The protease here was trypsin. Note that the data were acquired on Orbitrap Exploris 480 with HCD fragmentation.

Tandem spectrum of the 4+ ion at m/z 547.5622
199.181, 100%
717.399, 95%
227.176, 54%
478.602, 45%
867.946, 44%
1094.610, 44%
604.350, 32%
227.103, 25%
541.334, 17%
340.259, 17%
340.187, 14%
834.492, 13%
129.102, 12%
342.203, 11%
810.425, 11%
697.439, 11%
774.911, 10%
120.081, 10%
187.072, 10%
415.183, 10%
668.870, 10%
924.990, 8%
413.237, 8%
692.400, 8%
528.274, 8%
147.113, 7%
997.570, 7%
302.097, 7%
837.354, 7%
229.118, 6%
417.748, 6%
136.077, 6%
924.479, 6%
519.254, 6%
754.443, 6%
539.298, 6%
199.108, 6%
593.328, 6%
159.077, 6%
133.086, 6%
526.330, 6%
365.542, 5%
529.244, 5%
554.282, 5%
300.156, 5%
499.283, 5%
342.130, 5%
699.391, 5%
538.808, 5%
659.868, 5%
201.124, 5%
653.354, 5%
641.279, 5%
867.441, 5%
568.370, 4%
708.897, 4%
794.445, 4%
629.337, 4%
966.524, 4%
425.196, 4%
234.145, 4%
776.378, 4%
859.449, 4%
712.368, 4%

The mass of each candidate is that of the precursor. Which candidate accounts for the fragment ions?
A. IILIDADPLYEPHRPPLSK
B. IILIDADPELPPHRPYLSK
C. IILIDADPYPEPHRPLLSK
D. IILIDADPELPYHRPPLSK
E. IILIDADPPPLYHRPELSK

Candidate D, IILIDADPELPYHRPPLSK.

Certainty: almost certain, 99%
Interpreted peaks:
mz,ion
147.113,y1+ +K
234.145,y2+ +S
541.334,y5+ +PPL
697.439,y6+ +R
834.492,y7+ +H
417.748,y7++
499.283,y8++ +Y
1094.610,y9+ +P
365.542,y9+++
604.350,y10++ +L
668.870,y11++ +E
717.399,y12++ +P
478.602,y12+++
774.911,y13++ +D
810.425,y14++ +A
867.946,y15++ +D
924.479,y16++ +I
227.176,b2+ +II
340.259,b3+ +L
568.370,b5+ +ID
754.443,b7+ +AD
129.102,y1-H2O+
538.808,y9-H2O++
539.298,y9-NH3++
659.868,y11-H2O++
199.181,a2+
159.077,int(DA-CO)
187.072,int(DA)
199.108,int(PE-CO)
201.124,int(LS)
227.103,int(PE)
229.118,int(ID)
300.156,int(IDA)
302.097,int(DAD)
340.187,int(PEL)
342.130,int(DPE)
342.203,int(LID)
413.237,int(LIDA)
415.183,int(IDAD)
554.282,int(PYHR)
136.077,immonium Y